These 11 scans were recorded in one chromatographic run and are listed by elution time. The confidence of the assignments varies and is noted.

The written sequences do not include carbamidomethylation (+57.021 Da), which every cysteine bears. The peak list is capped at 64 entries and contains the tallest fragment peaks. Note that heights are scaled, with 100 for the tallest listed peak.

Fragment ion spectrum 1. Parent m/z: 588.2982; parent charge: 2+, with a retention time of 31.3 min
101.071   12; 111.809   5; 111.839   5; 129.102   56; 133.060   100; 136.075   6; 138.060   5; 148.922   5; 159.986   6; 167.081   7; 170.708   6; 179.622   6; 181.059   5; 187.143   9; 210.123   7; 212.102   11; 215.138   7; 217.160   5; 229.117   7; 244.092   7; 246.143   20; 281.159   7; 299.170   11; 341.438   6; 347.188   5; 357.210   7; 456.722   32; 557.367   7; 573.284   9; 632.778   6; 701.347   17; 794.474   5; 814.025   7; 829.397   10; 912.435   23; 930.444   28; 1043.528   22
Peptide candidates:
1) KLDTDQQTLN: 0.99
Assigned peaks:
* 101.07 = immonium Q
* 133.06 = y1
* 187.14 = int. TL-CO
* 215.14 = int. TL
* 229.12 = y2-NH3
* 244.09 = int. DQ
* 246.14 = y2
* 347.19 = y3
* 357.21 = b3
* 456.72 = b8-H2O^2
* 573.28 = b5
* 701.35 = b6
* 829.40 = b7
* 912.44 = b8-H2O
* 930.44 = b8
* 1043.53 = b9

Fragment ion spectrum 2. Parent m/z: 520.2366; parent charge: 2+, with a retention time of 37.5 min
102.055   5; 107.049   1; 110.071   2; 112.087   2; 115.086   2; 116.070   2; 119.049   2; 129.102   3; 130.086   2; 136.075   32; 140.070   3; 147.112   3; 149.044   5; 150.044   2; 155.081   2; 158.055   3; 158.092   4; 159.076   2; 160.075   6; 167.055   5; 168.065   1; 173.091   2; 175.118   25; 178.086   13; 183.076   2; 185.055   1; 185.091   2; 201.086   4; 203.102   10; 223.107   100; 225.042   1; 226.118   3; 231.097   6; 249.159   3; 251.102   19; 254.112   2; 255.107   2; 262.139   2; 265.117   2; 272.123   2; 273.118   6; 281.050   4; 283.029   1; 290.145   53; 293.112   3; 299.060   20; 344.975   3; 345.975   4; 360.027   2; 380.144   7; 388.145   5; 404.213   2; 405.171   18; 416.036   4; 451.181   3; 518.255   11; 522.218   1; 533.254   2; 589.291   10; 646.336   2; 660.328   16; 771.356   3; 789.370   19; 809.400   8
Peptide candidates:
1) SYEAALN[+0.9840]DR: 0.99
Assigned peaks:
* 102.06 = immonium E
* 112.09 = immonium R-NH3
* 136.08 = immonium Y
* 158.09 = y1-NH3
* 173.09 = int. EA-CO
* 175.12 = y1
* 183.08 = int. EA-H2O
* 201.09 = int. EA
* 223.11 = a2
* 251.10 = b2
* 254.11 = int. EAA-H2O
* 265.12 = int. YE-CO
* 272.12 = int. EAA
* 273.12 = y2-NH3
* 290.15 = y2
* 293.11 = int. YE
* 380.14 = b3
* 388.15 = y3-NH3
* 405.17 = y3
* 451.18 = b4
* 518.26 = y4
* 522.22 = b5
* 589.29 = y5
* 660.33 = y6
* 771.36 = y7-H2O
* 789.37 = y7

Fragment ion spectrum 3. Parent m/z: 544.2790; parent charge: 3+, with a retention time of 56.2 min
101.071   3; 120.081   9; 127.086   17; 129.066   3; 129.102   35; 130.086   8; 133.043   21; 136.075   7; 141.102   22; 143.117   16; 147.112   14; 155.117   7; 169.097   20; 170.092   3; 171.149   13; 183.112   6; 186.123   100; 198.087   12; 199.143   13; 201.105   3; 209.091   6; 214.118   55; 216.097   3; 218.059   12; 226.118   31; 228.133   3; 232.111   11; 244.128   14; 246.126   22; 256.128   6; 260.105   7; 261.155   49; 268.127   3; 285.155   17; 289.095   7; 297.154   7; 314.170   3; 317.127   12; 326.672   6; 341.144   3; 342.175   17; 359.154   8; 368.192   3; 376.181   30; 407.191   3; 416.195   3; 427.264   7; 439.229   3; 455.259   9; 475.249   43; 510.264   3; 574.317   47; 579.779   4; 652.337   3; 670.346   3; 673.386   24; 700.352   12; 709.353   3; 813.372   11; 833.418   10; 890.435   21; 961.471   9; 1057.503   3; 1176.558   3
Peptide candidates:
1) NVAGIGGTAGCVVVDNK: 0.99
Assigned peaks:
* 101.07 = int. AG-CO
* 129.07 = int. AG
* 129.10 = y1-H2O
* 130.09 = y1-NH3
* 133.04 = immonium C(cam)
* 147.11 = y1
* 171.15 = int. VV-CO
* 186.12 = a2
* 198.09 = int. GGT-H2O
* 199.14 = int. VV
* 214.12 = b2
* 216.10 = int. GGT
* 218.06 = int. GC
* 228.13 = int. VAG
* 232.11 = int. CV-CO
* 244.13 = y2-NH3
* 260.11 = int. CV
* 261.16 = y2
* 268.13 = b3-NH3
* 285.16 = b3
* 289.10 = int. AGC
* 314.17 = int. VVD
* 317.13 = int. GCV
* 342.18 = b4
* 359.15 = y3-NH3
* 376.18 = y3
* 416.20 = int. GCVV
* 427.26 = a5
* 455.26 = b5
* 475.25 = y4
* 574.32 = y5
* 579.78 = y12-H2O^2
* 652.34 = b8-H2O
* 670.35 = b8
* 673.39 = y6
* 700.35 = y15-H2O^2
* 709.35 = y15^2
* 833.42 = y7
* 890.44 = y8
* 961.47 = y9
* 1057.50 = b12
* 1176.56 = y12

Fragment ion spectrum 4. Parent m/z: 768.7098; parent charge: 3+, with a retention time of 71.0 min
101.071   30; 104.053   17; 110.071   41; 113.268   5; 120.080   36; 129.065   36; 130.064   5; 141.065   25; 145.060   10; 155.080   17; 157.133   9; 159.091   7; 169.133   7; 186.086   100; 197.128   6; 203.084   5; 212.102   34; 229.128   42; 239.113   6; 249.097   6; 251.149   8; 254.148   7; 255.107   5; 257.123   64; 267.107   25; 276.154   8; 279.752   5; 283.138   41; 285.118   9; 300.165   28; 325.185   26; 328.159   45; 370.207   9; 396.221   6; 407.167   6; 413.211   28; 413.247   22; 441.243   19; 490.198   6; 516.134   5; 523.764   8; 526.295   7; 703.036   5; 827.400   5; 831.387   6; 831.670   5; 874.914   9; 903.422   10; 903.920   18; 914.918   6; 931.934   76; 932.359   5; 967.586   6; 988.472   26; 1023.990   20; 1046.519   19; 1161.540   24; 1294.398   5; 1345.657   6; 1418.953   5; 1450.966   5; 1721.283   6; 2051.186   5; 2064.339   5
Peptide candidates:
1) AGGAALGGSGQMAIDTGSFQLHEK isolated at M+1: 0.99
Assigned peaks:
* 101.07 = a2
* 104.05 = immonium M
* 110.07 = immonium H
* 120.08 = immonium F
* 129.07 = b2
* 145.06 = int. GS
* 186.09 = b3
* 203.08 = int. MA
* 229.13 = a4
* 239.11 = b4-H2O
* 249.10 = int. HE-H2O
* 251.15 = int. LH
* 257.12 = b4
* 267.11 = int. HE
* 276.15 = y2
* 300.17 = a5
* 328.16 = b5
* 413.21 = y3
* 413.25 = a6
* 441.24 = b6
* 523.76 = y9^2
* 526.30 = y4
* 827.40 = b11
* 831.39 = y15^2
* 874.91 = y16^2
* 903.42 = y17^2
* 903.92 = y17^2 M+1
* 931.93 = y18^2
* 988.47 = y19^2
* 1023.99 = y20^2
* 1046.52 = y9
* 1161.54 = y10
* 1345.66 = y12

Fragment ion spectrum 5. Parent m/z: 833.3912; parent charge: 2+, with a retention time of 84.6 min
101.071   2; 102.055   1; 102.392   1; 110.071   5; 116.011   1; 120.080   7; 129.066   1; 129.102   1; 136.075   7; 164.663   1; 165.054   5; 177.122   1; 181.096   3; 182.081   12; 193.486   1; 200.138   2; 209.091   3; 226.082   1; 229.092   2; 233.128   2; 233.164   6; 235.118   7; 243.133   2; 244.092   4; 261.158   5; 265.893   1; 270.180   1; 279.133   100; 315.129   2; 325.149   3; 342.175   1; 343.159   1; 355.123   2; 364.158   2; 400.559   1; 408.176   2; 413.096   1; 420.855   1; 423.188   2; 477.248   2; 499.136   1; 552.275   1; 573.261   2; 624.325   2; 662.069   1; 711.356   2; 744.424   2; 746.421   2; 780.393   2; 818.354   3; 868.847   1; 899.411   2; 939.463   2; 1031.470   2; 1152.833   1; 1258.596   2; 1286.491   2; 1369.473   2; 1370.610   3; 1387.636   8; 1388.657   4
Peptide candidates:
1) IFGQENEVNNIEPY: 0.85
Assigned peaks:
* 101.07 = immonium Q
* 102.06 = immonium E
* 120.08 = immonium F
* 136.08 = immonium Y
* 182.08 = y1
* 226.08 = int. EN-H2O
* 229.09 = int. NN
* 233.16 = a2
* 243.13 = int. IE
* 244.09 = int. EN
* 261.16 = b2
* 279.13 = y2
* 315.13 = int. GQE
* 325.15 = int. NEV-H2O
* 342.18 = int. NNI
* 343.16 = int. NEV
* 408.18 = y3
* 818.35 = b7
* 899.41 = b8-H2O
* 1031.47 = b9
* 1258.60 = b11
* 1370.61 = b12-NH3
* 1387.64 = b12

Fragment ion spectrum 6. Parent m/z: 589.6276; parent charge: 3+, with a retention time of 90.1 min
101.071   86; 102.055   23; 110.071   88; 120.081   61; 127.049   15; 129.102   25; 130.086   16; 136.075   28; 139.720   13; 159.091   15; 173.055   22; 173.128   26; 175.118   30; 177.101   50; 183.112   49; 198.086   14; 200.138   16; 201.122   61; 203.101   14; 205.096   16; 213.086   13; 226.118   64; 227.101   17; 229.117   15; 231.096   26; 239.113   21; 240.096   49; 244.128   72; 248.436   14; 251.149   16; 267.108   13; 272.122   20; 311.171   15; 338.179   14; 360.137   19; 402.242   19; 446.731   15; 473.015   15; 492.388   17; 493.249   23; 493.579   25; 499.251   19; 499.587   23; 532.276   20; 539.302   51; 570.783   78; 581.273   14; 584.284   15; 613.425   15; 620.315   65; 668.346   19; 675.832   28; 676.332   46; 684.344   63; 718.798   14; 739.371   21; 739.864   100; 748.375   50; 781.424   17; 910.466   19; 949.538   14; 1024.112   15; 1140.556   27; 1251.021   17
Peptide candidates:
1) N[+0.9840]GVQQVTEELEHLNR: 0.98
Assigned peaks:
* 101.07 = immonium Q
* 102.06 = immonium E
* 110.07 = immonium H
* 173.06 = b2
* 173.13 = int. VT-CO
* 175.12 = y1
* 183.11 = int. VT-H2O
* 201.12 = int. VT
* 203.10 = int. TE-CO
* 213.09 = int. TE-H2O
* 231.10 = int. TE
* 239.11 = int. EH-CO
* 244.13 = a3
* 251.15 = int. HL
* 267.11 = int. EH
* 272.12 = b3
* 360.14 = int. TEE
* 402.24 = y3
* 446.73 = y7-H2O^2
* 499.25 = y12^3
* 499.59 = y12^3 M+1
* 532.28 = y13^3
* 539.30 = y4
* 570.78 = y9^2
* 620.32 = y10^2
* 668.35 = y5
* 675.83 = y11-NH3^2
* 676.33 = y11-NH3^2 M+1
* 684.34 = y11^2
* 739.37 = y12-H2O^2
* 748.38 = y12^2
* 781.42 = y6
* 910.47 = y7
* 1140.56 = y9

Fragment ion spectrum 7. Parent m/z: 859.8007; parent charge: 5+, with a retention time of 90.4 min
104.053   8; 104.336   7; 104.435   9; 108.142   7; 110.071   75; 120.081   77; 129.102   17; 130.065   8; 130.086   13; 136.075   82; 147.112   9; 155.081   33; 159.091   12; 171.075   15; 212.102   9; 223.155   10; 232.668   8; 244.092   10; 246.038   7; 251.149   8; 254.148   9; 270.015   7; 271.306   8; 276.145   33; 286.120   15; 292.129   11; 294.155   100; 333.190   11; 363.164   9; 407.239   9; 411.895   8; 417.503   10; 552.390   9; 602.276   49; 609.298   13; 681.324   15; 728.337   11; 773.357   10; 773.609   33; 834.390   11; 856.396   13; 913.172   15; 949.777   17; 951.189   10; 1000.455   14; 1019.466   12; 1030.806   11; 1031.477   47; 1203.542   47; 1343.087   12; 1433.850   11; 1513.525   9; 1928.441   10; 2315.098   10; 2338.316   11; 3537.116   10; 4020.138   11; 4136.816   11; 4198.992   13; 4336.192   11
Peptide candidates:
1) GVHISDIN[+0.9840]GQIHSSQFDYSKPGMVTFNEPSYQTMYWK isolated at M+2: 0.80
Assigned peaks:
* 104.05 = immonium M
* 110.07 = immonium H
* 120.08 = immonium F
* 129.10 = a2
* 130.09 = y1-NH3
* 136.08 = immonium Y
* 147.11 = y1
* 155.08 = int. PG
* 159.09 = immonium W
* 223.16 = int. HI-CO
* 244.09 = int. NE
* 251.15 = int. HI
* 276.15 = b3-H2O
* 286.12 = int. PGM
* 292.13 = int. YQ
* 294.16 = b3
* 333.19 = y2
* 363.16 = int. SQF
* 407.24 = b4
* 602.28 = y9^2
* 609.30 = b6
* 728.34 = y5
* 856.40 = y6
* 949.78 = b26^3
* 1000.46 = b18^2
* 1019.47 = y7
* 1030.81 = b28^3
* 1203.54 = y9
* 4136.82 = y35

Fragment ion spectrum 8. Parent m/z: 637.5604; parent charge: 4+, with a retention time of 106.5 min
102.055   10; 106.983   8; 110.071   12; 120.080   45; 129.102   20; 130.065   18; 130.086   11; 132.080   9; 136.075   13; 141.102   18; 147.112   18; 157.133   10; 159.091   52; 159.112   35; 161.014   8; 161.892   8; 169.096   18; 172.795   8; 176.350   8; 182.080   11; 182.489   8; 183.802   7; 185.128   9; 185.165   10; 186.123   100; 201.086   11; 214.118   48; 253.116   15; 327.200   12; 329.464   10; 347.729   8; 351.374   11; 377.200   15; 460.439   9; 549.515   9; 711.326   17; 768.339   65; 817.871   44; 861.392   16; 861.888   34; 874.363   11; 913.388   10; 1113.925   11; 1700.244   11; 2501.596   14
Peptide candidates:
1) NVLAEWLSVN[+0.9840]GLTQFHCAETEK: 0.70
2) NVLAEWLSVNGLTQ[+0.9840]FHCAETEK: 0.20
The peaks do not settle the modification site.
Assigned peaks, assuming the first:
* 102.06 = immonium E
* 110.07 = immonium H
* 120.08 = immonium F
* 129.10 = y1-H2O
* 130.09 = y1-NH3
* 147.11 = y1
* 157.13 = int. LA-CO
* 159.09 = immonium W
* 185.13 = int. LA
* 186.12 = a2
* 201.09 = int. AE
* 214.12 = b2
* 327.20 = b3
* 377.20 = y3
* 768.34 = y13^2
* 817.87 = y14^2
* 861.39 = y15^2
* 874.36 = y7

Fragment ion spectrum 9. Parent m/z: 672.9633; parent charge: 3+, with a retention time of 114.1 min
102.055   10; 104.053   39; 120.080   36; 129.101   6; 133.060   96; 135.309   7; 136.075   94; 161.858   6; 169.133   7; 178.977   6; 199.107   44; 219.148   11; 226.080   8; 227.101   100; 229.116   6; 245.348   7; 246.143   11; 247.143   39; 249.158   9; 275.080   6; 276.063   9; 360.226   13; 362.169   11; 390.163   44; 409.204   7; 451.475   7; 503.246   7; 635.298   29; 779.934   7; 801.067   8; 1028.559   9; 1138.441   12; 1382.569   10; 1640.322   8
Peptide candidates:
1) VFIMENCDELMPEYLN: 0.90
Assigned peaks:
* 102.06 = immonium E
* 104.05 = immonium M
* 120.08 = immonium F
* 133.06 = y1
* 136.08 = immonium Y
* 199.11 = int. PE-CO
* 219.15 = a2
* 227.10 = int. PE
* 229.12 = y2-NH3
* 246.14 = y2
* 247.14 = b2
* 275.08 = int. NC
* 276.06 = int. CD
* 360.23 = b3
* 390.16 = int. PEY
* 409.20 = y3
* 503.25 = int. PEYL
* 635.30 = y5
* 1138.44 = b9
* 1382.57 = b11

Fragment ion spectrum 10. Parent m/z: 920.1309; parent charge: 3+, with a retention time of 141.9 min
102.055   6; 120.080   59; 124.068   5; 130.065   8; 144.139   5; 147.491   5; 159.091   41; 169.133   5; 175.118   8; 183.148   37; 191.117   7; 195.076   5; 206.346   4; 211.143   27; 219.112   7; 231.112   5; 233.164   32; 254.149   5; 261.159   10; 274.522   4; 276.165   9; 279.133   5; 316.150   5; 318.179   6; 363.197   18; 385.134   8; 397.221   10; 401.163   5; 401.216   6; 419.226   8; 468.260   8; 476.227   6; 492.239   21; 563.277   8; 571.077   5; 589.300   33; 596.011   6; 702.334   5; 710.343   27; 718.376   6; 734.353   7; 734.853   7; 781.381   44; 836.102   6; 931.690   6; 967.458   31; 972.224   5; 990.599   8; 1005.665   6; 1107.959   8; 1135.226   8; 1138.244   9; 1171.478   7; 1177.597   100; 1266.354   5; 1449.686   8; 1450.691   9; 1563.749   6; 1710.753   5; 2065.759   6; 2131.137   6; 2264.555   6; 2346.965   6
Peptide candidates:
1) FLGTIGEFTVDGETLPLWAFAESTR isolated at M+1: 0.99
Assigned peaks:
* 102.06 = immonium E
* 120.08 = immonium F
* 159.09 = immonium W
* 175.12 = y1
* 183.15 = int. LP-CO
* 191.12 = int. AF-CO
* 211.14 = int. LP
* 219.11 = int. AF
* 233.16 = a2
* 261.16 = b2
* 276.17 = y2
* 316.15 = int. TVD
* 318.18 = b3
* 363.20 = y3
* 397.22 = int. PLW
* 401.16 = int. VDGE
* 401.22 = b4-H2O
* 419.23 = b4
* 468.26 = int. PLWA
* 476.23 = int. WAFA
* 492.24 = y4
* 563.28 = y5
* 589.30 = y10^2
* 710.34 = y6
* 718.38 = b7
* 781.38 = y7
* 967.46 = y8
* 1177.60 = y10
* 1449.69 = b14-H2O
* 1450.69 = b14-H2O M+1

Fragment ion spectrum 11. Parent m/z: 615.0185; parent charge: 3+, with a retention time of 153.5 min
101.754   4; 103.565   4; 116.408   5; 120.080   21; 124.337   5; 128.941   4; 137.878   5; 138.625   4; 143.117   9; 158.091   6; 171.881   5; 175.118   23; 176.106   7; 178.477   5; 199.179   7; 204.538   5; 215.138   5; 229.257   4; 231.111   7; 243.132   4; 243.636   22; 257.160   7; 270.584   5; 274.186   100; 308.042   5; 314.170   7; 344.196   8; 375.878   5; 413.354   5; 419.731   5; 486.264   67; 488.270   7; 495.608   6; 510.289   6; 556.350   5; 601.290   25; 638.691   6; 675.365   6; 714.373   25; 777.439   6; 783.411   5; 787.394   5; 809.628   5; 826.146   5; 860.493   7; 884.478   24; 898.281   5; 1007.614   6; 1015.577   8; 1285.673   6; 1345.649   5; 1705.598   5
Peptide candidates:
1) FTLLEAIAVGLLDPDVR isolated at M+1: 0.99
Assigned peaks:
* 120.08 = immonium F
* 158.09 = y1-NH3
* 175.12 = y1
* 215.14 = int. TL
* 231.11 = b2-H2O
* 243.13 = int. LE
* 243.64 = y4^2
* 257.16 = y2-NH3
* 274.19 = y2
* 314.17 = int. LEA
* 344.20 = b3-H2O
* 486.26 = y4
* 601.29 = y5
* 675.37 = b6
* 714.37 = y6
* 884.48 = y8
* 1015.58 = b10

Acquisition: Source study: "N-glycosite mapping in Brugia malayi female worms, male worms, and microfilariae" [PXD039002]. Biological source: Brugia malayi. The study maps N-linked glycosylation sites across the proteome of the filarial parasite Brugia malayi at three host stages: adult female worms, adult male worms and microfilariae. Tryptic peptides were deglycosylated with PNGase F in 18O water, either without enrichment (total) or after Fbs1-GYR enrichment of N-glycopeptides. Each stage sample was a pooled lysate analysed in technical triplicate. Conditions of this sample: material: whole worms; time: adult female; treatment: PNGase F deglycosylation in 18O water; extract: total tryptic peptides (no enrichment). Proteins were digested with trypsin. Instrument: Q Exactive (fragmentation by HCD).